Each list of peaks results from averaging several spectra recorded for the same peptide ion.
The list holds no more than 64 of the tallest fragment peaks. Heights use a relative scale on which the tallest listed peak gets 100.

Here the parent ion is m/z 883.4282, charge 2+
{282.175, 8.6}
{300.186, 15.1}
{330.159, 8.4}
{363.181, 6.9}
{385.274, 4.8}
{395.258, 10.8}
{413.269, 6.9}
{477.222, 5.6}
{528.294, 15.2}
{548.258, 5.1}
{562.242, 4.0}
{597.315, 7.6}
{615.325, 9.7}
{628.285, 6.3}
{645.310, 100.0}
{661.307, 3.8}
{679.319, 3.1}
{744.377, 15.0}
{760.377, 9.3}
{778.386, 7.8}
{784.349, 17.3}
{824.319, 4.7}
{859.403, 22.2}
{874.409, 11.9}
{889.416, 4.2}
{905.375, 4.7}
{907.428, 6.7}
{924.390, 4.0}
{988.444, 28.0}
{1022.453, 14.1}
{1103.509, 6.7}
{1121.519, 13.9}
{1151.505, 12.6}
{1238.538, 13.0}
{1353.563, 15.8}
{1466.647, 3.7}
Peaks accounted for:
- 282.18: b3-H2O
- 300.19: b3
- 330.16: TID internal
- 363.18: y3
- 385.27: a4
- 395.26: b4-H2O
- 413.27: b4
- 477.22: y4
- 528.29: b5
- 548.26: y5
- 597.32: b6-H2O
- 615.33: b6
- 628.29: y6-NH3
- 645.31: y6
- 744.38: y7
- 760.38: b7-H2O
- 778.39: b7
- 784.35: y14^2+
- 859.40: y8
- 874.41: p-H2O^2+
- 889.42: b8-H2O
- 907.43: b8
- 988.44: y9
- 1022.45: b9
- 1103.51: b10-H2O
- 1121.52: b10
- 1151.51: y10
- 1238.54: y11
- 1353.56: y12
- 1466.65: y13
Candidate peptides:
#1 VVTIDSYEDVPANSEK [confident]
Modifications: none; Chemical formula: C76H120N18O30; Intensity explained: 94%; Residues the ladder does not order: S14-K16

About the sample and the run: The sample material stems from Zea mays. MS/MS fragmentation: CID.